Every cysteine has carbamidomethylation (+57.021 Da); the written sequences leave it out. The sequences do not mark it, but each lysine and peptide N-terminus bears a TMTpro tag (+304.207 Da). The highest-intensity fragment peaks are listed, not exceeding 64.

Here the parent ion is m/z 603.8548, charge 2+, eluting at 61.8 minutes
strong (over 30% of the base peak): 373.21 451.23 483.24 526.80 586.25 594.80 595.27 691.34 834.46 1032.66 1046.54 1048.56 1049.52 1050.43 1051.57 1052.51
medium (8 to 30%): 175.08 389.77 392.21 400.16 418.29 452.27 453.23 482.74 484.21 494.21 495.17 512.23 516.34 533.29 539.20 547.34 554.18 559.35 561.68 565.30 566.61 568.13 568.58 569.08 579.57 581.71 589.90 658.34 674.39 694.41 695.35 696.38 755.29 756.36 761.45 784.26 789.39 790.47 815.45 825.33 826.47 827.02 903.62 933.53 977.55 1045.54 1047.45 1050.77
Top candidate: IDSVDVVR (confidence 75%) or SGIEVLER (confidence 5%)
Identified fragments (best match): y1 (175.08); y3 (373.21); y6 (674.39); y7 (789.39); b1 (418.29); b2 (533.29); b5 (834.46); b6 (933.53); b7 (1032.66); prec-H2O++ (594.80)

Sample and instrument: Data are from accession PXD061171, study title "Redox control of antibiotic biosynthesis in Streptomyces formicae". organism=Streptomyces formicae. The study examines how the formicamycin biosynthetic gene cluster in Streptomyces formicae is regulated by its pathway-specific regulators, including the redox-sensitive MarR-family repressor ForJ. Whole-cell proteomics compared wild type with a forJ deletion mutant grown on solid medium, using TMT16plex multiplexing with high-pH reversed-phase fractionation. The sample: material: whole-cell biomass; medium: SFM agar; time: 5 days growth. Protease used: trypsin. These are CID spectra acquired on Orbitrap Eclipse. Fragments were measured at unit resolution, so match them within 0.5 m/z.